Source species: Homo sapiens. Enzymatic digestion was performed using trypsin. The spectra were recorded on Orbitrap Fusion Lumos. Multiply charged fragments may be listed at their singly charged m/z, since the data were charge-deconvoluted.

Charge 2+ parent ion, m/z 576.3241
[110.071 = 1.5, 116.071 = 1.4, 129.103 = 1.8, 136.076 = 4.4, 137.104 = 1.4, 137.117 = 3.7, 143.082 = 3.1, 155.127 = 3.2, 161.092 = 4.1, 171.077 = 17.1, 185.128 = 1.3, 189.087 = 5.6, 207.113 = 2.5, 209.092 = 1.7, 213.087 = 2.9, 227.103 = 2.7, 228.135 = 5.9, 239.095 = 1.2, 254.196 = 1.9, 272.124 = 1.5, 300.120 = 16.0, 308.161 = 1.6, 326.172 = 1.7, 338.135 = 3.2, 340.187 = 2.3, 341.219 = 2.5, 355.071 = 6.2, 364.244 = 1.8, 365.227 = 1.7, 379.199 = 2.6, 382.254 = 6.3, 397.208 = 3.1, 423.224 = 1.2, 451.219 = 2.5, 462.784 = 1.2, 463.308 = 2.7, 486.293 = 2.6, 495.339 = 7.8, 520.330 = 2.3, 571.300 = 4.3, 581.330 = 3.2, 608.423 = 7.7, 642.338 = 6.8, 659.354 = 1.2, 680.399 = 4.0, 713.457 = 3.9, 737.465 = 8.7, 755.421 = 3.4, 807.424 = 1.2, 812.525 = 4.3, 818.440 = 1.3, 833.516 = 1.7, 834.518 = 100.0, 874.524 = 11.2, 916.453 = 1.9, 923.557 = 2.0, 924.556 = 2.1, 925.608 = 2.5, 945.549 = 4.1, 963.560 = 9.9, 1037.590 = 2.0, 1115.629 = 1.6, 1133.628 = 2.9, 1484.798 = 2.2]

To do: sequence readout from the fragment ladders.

The precursor ion (m/z 576.3241, charge 2+) has a neutral mass of 1150.634 Da.

In the y series, reading runs from the C-terminus and begins at water plus a proton (19.018):
y1 155.127: +136.109 = K(+8.01)
y2 254.196: +99.069 = V
y3 382.254: +128.058 = Q
y4 495.339: +113.085 = L/I
y5 608.423: +113.084 = L/I
y6 737.465: +129.042 = E
y7 834.518: +97.053 = P
y8 963.560: +129.042 = E
What is left from the last y ion to MH+: 188.08 = possibly G + M, or S + T

Reading, N- to C-terminus: (188.08 Da)EPELLQVK[Label:13C(6)15N(2)] (unresolved stretches are given as masses). Each L may be isoleucine.

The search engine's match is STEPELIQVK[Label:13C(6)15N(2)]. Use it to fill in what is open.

The gap of 188.08 is ST, calculated 188.080.
Peptide mass: 1150.633 Da (calculated).

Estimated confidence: confident, 99%
Annotation: 834.518 (y7) | 171.077 (b2-H2O) | 300.120 (b3-H2O) | 963.560 (y8) | 737.465 (y6) | 495.339 (y4) | 608.423 (y5) | 382.254 (y3) | 228.135 (QV internal) | 189.087 (b2) | 945.549 (y8-H2O) | 161.092 (a2) | 680.399 (PELIQV internal) | 137.117 (y1-H2O) | 155.127 (y1) | 581.330 (PELIQ internal) | 227.103 (EP internal) | 341.219 (IQV internal) | 340.187 (PEL internal) | 254.196 (y2) | 364.244 (y3-H2O) | 209.092 (EP-H2O internal) | 365.227 (y3-NH3)